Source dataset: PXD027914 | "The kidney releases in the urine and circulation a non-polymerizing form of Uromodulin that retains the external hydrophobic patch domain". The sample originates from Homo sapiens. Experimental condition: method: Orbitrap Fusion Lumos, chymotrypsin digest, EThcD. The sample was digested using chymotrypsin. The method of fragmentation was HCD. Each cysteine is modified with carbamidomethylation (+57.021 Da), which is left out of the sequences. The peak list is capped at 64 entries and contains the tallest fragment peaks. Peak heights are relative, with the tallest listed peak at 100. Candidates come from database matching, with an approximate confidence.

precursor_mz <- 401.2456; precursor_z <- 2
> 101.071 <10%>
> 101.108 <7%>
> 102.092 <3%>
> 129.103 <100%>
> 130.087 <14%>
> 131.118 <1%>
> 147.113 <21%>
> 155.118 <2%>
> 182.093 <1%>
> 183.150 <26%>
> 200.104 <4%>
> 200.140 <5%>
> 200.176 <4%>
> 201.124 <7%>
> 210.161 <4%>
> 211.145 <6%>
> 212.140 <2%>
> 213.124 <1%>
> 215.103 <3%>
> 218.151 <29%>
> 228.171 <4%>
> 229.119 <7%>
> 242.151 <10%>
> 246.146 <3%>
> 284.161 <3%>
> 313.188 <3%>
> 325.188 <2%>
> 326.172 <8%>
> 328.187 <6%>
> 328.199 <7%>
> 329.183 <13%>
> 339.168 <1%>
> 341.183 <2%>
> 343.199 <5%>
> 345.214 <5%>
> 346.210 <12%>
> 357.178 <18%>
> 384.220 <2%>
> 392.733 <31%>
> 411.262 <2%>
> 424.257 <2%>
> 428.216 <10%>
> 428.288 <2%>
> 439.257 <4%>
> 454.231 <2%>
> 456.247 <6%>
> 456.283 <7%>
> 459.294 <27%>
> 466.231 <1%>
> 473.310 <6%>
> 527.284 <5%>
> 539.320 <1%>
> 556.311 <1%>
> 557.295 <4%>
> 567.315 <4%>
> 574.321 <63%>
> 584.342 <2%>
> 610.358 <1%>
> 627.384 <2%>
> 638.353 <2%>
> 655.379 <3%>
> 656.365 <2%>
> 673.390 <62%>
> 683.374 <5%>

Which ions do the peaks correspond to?
* 129.103 = y1-H2O
* 574.321 = y5
* 673.390 = y6
* 392.733 = precursor-NH3^2
* 218.151 = y2
* 459.294 = y4
* 147.113 = y1
* 357.178 = internal DLQ
* 130.087 = y1-NH3
* 329.183 = y3-NH3
* 346.210 = y3
* 428.216 = internal DLQA
* 101.071 = imm Q
* 242.151 = internal LQ
* 326.172 = b3-NH3
* 456.283 = b4
* 101.108 = a1
* 229.119 = internal DL
* 328.199 = y3-H2O
* 201.124 = y2-NH3
* 456.247 = internal VDLQ
* 328.187 = internal VDL
* 211.145 = b2-NH3
* 200.140 = y2-H2O
* 343.199 = b3
* 567.315 = b5-NH3
* 200.176 = a2
* 200.104 = internal QA
* 210.161 = b2-H2O
* 439.257 = b4-NH3
* 228.171 = b2
* 557.295 = y5-NH3
* 215.103 = internal VD
* 313.188 = internal LQA
* 655.379 = b6
* 284.161 = b5-NH3^2
* 428.288 = a4
* 656.365 = y6-NH3
* 584.342 = b5
* 325.188 = b3-H2O
* 638.353 = b6-NH3
* 627.384 = a6
* 556.311 = y5-H2O

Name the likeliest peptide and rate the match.
  KVDLQAK | 0.90

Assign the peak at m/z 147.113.
The annotation at m/z 147.113 is y1, which stands for the last residue (K), charge 1+.

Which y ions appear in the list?
y1, y2, y3, y4, y5 and y6.

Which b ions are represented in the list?
b2, b3, b4, b5 and b6.

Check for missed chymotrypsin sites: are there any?
1 missed: after L4.